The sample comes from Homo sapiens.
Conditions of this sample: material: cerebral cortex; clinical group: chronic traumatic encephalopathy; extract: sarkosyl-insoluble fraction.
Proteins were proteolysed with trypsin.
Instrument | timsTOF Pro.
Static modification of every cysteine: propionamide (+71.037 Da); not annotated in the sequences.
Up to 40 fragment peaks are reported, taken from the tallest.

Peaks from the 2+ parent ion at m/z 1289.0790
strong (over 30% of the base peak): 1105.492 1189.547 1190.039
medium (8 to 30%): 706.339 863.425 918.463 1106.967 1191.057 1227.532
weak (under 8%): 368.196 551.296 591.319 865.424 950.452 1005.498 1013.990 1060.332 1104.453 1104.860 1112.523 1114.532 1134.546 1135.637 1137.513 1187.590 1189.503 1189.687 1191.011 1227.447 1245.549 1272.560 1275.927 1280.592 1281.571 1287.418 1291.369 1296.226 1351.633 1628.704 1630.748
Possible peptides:
* AQPAPPELNSESEDYSPSSSETVR, 90%
Modified residues: none; Mass error: -3.1 ppm; Backbone bonds with an ion: 9 of 23; From protein: Serine/threonine-protein kinase DCLK1 (DCLK1, O15075); Protein positions: 711-734; Observed mass: 2576.143 Da
Peak annotations: y5+ at 591.32 | y10+ at 1112.52 | y11+ at 1227.53 | y20++ at 1105.49 | y22++ at 1189.55 | b4+ at 368.20 | b9+ at 918.46 | b10+ at 1005.50 | b11+ at 1134.55 | b15+ at 1628.70 | precursor-NH3++ at 1280.59 | y22++ iso1 at 1190.04